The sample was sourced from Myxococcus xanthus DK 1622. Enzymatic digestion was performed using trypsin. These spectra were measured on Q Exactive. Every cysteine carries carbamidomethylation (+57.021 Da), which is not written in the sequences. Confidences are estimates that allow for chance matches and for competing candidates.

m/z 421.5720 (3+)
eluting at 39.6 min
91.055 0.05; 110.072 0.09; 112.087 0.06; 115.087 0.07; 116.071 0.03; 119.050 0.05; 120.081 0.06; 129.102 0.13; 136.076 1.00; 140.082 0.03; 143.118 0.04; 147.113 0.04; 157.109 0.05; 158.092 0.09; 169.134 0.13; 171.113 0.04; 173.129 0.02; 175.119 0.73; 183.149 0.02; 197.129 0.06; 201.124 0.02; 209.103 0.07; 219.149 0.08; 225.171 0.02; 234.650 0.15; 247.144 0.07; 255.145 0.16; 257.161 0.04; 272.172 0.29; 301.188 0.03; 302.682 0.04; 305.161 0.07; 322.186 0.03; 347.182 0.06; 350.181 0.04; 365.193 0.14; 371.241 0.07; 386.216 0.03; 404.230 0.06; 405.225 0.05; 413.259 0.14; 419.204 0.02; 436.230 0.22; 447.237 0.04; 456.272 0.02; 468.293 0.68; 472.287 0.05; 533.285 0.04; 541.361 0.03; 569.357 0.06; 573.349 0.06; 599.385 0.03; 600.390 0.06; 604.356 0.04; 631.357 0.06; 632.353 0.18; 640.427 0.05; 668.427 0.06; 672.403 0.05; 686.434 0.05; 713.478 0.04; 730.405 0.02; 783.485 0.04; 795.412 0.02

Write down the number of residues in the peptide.
Residue count: 11.

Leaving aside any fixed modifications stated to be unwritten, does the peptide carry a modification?
No, there is none to report.

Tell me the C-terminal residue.
Arginine, R.

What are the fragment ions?
175.119: y1 +R, 272.172: y2 +P, 371.241: y3 +V, 468.293: y4 +P, 234.650: y4^2, 631.357: y5 +Y, 365.193: b3 +NLH, 436.230: b4 +A, 533.285: b5 +P, 632.353: b6 +V, 795.412: b7 +Y, 157.109: y1-H2O, 158.092: y1-NH3, 255.145: y2-NH3, 347.182: b3-H2O, 419.204: b4-NH3, 604.356: a6, 169.134: internal PV-CO, 197.129: internal PV, 209.103: internal HA, 322.186: internal LHA, 405.225: internal HAPV, 110.072: immonium H, 112.087: immonium R-NH3, 136.076: immonium Y

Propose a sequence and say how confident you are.
  NLHAPVYPVPR: confident, 99%

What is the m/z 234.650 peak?
For m/z 234.650, the assignment is y4^2: the last 4 residues (PVPR), charge 2+.

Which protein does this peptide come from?
arsenite-transporting ATPase (MXAN_5817, Q1D069), residues 283 to 293.

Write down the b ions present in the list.
b3, b4, b5, b6 and b7.